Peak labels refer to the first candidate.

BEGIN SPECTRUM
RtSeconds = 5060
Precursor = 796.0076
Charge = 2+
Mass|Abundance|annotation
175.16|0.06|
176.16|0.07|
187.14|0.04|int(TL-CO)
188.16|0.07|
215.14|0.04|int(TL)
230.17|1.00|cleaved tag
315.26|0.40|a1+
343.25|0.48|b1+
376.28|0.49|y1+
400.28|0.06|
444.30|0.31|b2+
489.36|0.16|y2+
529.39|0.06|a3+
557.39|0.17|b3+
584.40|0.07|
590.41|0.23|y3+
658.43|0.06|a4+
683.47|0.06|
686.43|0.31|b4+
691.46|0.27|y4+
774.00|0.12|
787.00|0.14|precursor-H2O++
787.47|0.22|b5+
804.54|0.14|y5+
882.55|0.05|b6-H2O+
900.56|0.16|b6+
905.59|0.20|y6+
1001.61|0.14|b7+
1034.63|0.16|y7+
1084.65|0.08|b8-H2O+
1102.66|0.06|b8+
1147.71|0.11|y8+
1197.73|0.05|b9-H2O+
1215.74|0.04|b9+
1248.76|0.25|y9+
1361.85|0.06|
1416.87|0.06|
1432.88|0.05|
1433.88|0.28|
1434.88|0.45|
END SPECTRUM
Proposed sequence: (tmt)-ITLETLTTIK(tmt), near certain
Modified residues: a TMT 6/10/11-plex tag on the N-terminus and a TMT 6/10/11-plex tag on K10
Molecular formula: C67[13C]8H133N13[15N]2O21
Share of listed intensity explained: 81%
Cleavages seen: 9 of 9
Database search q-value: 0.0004
Precursor neutral mass: 1590.001 Da
Residues the ladder does not order: none

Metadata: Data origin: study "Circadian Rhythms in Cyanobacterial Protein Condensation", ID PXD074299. The material is from Synechococcus elongatus PCC 7942 = FACHB-805. Experimental condition: strain: PCC 7942; time: dusk; extract: soluble supernatant fraction. Proteolysis was carried out with trypsin. Instrument: Orbitrap Fusion Lumos, HCD.